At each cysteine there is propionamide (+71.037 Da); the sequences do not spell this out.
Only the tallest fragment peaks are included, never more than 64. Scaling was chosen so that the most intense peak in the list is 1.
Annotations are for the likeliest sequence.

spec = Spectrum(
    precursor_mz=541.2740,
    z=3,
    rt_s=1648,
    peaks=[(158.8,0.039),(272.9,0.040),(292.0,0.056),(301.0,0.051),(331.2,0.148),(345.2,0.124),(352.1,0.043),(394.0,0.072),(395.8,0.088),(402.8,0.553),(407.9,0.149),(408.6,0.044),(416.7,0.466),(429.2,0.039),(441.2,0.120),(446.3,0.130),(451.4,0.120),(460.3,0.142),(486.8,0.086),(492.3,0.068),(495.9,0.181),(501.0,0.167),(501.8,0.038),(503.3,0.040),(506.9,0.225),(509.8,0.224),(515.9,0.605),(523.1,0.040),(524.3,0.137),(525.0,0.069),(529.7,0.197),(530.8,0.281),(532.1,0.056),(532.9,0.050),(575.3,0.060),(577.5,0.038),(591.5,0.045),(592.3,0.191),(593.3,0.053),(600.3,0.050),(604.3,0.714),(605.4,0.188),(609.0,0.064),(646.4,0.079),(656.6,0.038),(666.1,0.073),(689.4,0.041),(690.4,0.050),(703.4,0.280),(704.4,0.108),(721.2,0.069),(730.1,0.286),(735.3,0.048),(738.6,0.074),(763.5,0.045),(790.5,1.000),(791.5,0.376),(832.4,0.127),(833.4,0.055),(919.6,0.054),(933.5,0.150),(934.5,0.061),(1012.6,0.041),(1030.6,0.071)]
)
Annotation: [(345.2, "b(5)^2"), (395.8, "y(6)^2"), (407.9, "b(6)-H2O^2"), (416.7, "b(6)^2"), (441.2, "y(3)"), (451.4, "b(7)-H2O^2"), (460.3, "b(7)^2"), (501.0, "b(8)-H2O^2"), (506.9, "y(8)-H2O^2"), (509.8, "b(8)^2"), (515.9, "y(8)^2"), (575.3, "b(4)-NH3"), (591.5, "b(9)^2"), (592.3, "b(4)"), (593.3, "b(4)+i"), (604.3, "y(4)"), (605.4, "y(4)+i"), (609.0, "y(9)^2"), (689.4, "b(5)"), (703.4, "y(5)"), (704.4, "y(5)+i"), (730.1, "y(11)^2"), (738.6, "b(11)^2"), (790.5, "y(6)"), (791.5, "y(6)+i"), (832.4, "b(6)"), (833.4, "b(6)+i"), (919.6, "b(7)"), (933.5, "y(7)"), (934.5, "y(7)+i"), (1030.6, "y(8)")]
Likeliest peptide: YKNWPE[Methyl]SVYFFK
Conf.: high
PTMs: methylation on E6; Chemical formula: C82H108N16O19; Theoretical neutral mass: 1620.7977 Da; Precursor mass error: +1.5 ppm; Bond coverage: 9 of 11; From protein: Proteoglycan 4 (PRG4, Q92954); Location: 1252-1263; Observed mass: 1620.800 Da

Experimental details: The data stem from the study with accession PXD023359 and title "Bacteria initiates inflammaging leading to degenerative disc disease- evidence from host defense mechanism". Biological source: Homo sapiens. The sample: clinical group: normal disc. Enzymatic digestion was performed using trypsin. The mass spectrometer used was LTQ Orbitrap Velos, with CID as the fragmentation method. Low-resolution MS/MS; allow 0.5 m/z on fragment masses.